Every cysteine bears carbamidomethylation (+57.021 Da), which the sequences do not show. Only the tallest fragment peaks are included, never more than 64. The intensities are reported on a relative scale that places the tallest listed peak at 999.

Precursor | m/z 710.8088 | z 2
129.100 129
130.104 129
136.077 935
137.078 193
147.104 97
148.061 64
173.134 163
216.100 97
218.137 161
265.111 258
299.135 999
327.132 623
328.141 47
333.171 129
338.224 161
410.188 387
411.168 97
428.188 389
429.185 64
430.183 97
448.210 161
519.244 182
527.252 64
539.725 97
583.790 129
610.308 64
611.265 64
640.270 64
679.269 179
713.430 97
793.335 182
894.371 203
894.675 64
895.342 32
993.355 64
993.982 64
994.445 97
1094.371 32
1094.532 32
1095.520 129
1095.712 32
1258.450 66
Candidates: {"YYTVTNCADDAK": "99%"}
Theoretical neutral mass: 1419.5976 Da
Backbone bonds with an ion: 8 of 11
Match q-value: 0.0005
From protein: Phospholipase A2 (M9W8K4)
Position in protein: 141-152
Organism: Ornithodoros moubata
Order not fixed by the main ion series: D10-K12
Assigned peaks:
ion	m/z
y1-H2O+	129.100
immonium Y	136.077
immonium Y isotope	137.078
internal-TN	216.100
a2+	299.135
b2+	327.132
b2+ isotope	328.141
y3+	333.171
b3-H2O+	410.188
b3+	428.188
b3+ isotope	429.185
y4-H2O+	430.183
y4+	448.210
y5+	519.244
b4+	527.252
b5-H2O+	610.308
y6+	679.269
y7+	793.335
y8+	894.371

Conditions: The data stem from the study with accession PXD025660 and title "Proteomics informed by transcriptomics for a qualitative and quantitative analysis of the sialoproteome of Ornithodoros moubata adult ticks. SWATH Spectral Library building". Species of origin: Ornithodoros moubata. Sample conditions: material: saliva; time: adult, newly moulted, 4 months old; treatment: pilocarpine-stimulated salivation. Enzyme used for proteolysis: trypsin. The instrument in this experiment was TripleTOF 6600.